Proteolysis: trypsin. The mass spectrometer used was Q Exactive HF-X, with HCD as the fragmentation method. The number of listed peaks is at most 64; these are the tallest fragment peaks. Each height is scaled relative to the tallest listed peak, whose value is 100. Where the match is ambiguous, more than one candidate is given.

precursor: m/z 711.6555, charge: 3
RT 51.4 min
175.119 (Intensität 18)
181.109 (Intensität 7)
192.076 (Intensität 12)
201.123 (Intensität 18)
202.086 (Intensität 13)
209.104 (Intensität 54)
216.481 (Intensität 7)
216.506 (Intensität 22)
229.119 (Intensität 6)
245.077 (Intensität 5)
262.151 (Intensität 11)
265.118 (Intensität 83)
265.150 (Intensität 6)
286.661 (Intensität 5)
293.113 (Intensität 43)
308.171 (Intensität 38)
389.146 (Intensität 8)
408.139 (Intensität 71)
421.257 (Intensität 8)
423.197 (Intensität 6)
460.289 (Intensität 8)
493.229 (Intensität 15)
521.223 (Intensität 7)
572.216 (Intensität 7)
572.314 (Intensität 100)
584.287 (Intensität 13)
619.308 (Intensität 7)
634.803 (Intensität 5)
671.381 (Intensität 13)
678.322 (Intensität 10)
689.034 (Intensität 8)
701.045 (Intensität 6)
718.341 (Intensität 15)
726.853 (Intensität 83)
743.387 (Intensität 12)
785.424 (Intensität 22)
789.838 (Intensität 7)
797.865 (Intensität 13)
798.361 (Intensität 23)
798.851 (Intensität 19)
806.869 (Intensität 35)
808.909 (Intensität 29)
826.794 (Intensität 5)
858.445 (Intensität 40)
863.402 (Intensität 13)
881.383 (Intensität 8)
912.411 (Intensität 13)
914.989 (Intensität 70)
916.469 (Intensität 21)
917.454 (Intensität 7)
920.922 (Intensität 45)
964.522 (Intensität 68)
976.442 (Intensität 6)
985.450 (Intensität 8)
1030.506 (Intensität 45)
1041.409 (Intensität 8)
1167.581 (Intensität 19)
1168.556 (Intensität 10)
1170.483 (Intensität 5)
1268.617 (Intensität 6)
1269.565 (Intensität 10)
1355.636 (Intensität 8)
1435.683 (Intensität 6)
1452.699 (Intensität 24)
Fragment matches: y(1)+ +R = 175.119; y(2)+ +S = 262.151; y(5)+ +PNV = 572.314; y(5)++ = 286.661; y(6)+ +V = 671.381; y(7)+ +N = 785.424; y(8)+ +M = 916.469; y(9)+ +N = 1030.506; y(10)+ +H = 1167.581; y(10)++ = 584.287; y(11)+ +T = 1268.617; y(11)++ = 634.803; y(12)+ +S = 1355.636; y(12)++ = 678.322; y(13)+ +P = 1452.699; y(13)++ = 726.853; y(14)++ +C[+57.0215] = 806.869; y(15)++ +I = 863.402; y(16)++ +D = 920.922; y(17)++ +E = 985.450; b(2)+ +YE = 293.113; b(3)+ +D = 408.139; b(4)+ +I = 521.223; y(13)-NH3+ = 1435.683; y(13)-NH3++ = 718.341; y(14)-H2O++ = 797.865; y(14)-NH3++ = 798.361; y(16)-NH3++ = 912.411; y(17)-H2O++ = 976.442; a(2)+ = 265.118; a(4)+ = 493.229; int(DI-CO) = 201.123; int(DI) = 229.119; int(ED) = 245.077; int(DIC[+57.0215]) = 389.146; int(PSTH) = 423.197
Top hit: YEDIC[+57.0215]PSTHNMNVPNVSR
How sure: near certain
Other contenders: none close
PTMs: carbamidomethylation on C5
Formula: C88H137N27O31S2
Monoisotopic mass: 2131.9415 Da
Matched intensity: 63%
Residues the ladder does not order: P14-V16